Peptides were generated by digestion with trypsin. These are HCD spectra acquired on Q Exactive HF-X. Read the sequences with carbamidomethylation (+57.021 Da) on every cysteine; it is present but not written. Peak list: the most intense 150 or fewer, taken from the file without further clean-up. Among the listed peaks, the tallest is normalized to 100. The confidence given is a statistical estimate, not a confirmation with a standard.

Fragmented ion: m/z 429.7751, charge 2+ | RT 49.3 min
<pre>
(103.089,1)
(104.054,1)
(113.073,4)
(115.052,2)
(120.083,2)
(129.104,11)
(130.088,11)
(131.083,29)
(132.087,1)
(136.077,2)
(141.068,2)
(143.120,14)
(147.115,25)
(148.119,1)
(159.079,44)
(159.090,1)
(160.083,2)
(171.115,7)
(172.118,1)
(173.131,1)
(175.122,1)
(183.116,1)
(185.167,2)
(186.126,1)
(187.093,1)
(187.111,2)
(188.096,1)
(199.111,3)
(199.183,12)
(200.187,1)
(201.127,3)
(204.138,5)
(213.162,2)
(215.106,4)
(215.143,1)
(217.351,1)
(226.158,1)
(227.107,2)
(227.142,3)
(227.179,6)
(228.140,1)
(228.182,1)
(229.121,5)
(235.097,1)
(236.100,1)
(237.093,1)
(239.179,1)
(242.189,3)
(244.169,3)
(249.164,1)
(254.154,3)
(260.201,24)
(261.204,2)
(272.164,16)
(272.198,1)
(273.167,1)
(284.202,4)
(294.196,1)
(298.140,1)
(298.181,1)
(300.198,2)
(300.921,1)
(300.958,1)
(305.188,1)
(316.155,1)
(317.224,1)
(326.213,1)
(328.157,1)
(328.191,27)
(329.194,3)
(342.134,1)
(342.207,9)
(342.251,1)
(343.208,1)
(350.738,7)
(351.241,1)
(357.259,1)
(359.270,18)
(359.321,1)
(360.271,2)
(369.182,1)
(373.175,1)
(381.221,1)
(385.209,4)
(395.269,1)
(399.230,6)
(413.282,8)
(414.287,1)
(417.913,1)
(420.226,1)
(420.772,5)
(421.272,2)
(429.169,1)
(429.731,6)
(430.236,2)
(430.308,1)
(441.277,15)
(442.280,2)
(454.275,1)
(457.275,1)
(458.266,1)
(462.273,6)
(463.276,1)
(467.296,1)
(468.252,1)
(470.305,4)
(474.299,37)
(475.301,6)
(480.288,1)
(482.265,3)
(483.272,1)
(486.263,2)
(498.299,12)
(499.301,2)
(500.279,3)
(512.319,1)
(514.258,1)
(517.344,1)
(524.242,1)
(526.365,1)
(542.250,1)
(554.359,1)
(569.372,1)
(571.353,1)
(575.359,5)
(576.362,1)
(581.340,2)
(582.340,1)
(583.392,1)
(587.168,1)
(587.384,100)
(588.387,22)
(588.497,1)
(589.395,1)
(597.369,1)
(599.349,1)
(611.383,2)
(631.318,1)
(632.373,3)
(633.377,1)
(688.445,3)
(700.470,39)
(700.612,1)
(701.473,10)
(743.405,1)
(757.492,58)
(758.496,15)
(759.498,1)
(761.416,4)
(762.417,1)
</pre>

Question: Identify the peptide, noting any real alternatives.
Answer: TGIIDVIK
Assignment confidence: 99%

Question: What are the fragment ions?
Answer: 587.384 y5, 757.492 y7, 159.079 b2, 700.470 y6, 474.299 y4, 131.083 a2, 328.191 int(IDV), 147.115 y1, 260.201 y2, 588.387 y5 13C, 359.270 y3, 272.164 b3, 758.496 y7 13C, 441.277 int(IIDV), 143.120 int(GI-CO), 199.183 int(II-CO), 129.104 y1-H2O, 130.088 y1-NH3, 701.473 y6 13C, 342.207 int(IID), 350.738 y6²⁺, 171.115 int(GI), 475.301 y4 13C, 399.230 int(GIID), 227.179 int(II), 229.121 int(ID), 420.772 precursor-H2O²⁺, 215.106 int(DV), 284.202 int(GII), 254.154 b3-H2O, 244.169 a3, 329.194 int(IDV) 13C, 242.189 y2-H2O, 201.127 int(ID-CO), 482.265 b5-H2O, 500.279 b5, 185.167 int(VI-CO), 141.068 b2-H2O, 360.271 y3 13C, 261.204 y2 13C, 187.111 int(DV-CO), 213.162 int(VI), 421.272 precursor-H2O²⁺ 13C, 581.340 b6-H2O, 442.280 int(IIDV) 13C, 160.083 b2 13C, 351.241 y6²⁺ 13C, 599.349 b6, 294.196 y5²⁺, 343.208 int(IID) 13C, 132.087 a2 13C, 273.167 b3 13C, 571.353 a6, 759.498 y7 13C2, 148.119 y1 13C, 589.395 y5 13C2, 457.275 y4-NH3, 483.272 b5-H2O 13C, 569.372 y5-H2O, 228.182 int(II) 13C, 582.340 b6-H2O 13C, 172.118 int(GI) 13C, 200.187 int(II-CO) 13C

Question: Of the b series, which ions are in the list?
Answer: b2, b3, b5 and b6.

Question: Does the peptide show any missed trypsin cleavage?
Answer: Zero missed sites.

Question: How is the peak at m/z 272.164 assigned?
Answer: The peak at m/z 272.164 is the ion b3, which here means the first 3 residues (TGI), charge 1+.